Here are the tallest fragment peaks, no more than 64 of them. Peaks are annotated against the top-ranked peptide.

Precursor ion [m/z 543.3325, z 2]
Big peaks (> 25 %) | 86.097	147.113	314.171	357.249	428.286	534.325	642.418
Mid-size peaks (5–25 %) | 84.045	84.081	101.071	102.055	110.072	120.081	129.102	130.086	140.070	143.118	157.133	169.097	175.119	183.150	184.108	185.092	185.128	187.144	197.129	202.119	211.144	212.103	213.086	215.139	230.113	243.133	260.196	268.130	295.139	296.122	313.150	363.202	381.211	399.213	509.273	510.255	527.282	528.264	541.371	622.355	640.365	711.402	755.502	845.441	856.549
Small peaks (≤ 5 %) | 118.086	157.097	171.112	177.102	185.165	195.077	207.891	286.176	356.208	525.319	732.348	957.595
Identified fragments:
147.113	y_1
260.196	y_2
357.249	y_3
428.286	y_4
541.371	y_5
642.418	y_6
755.502	y_7
856.549	y_8
957.595	y_9
230.113	b_2
129.102	y_1-H2O
130.086	y_1-NH3
212.103	b_2-H2O
213.086	b_2-NH3
313.150	b_3-H2O
527.282	b_5-H2O
528.264	b_5-NH3
640.365	b_6-H2O
711.402	b_7-H2O
101.071	a_1
202.119	a_2
534.325	p-H2O(2+)
157.133	internal IA-CO
169.097	internal AP
183.150	internal PI-CO
185.128	internal IA
187.144	internal TI-CO
197.129	internal TI-H2O
211.144	internal PI
215.139	internal TI
286.176	internal TIA
84.045	immonium Q-NH3
84.081	immonium K-NH3
86.097	immonium L/I
Candidates: {"QTTITIAPIK": "99%"}
Molecular formula: C49H88N12O15
Calculated monoisotopic mass: 1084.6492 Da
Mass error: +1.1 ppm
Cleavages seen: 9 of 9
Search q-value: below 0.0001
From protein: succinate dehydrogenase (RAM_04335, A0A9R0U690)
Neutral mass: 1084.650 Da
Residues the ladder does not order: none

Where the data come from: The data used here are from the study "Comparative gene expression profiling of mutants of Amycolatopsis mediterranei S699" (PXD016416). Taxon: Amycolatopsis mediterranei S699. Sample details: material: cells. Protein digestion was performed with trypsin. The data come from Q Exactive.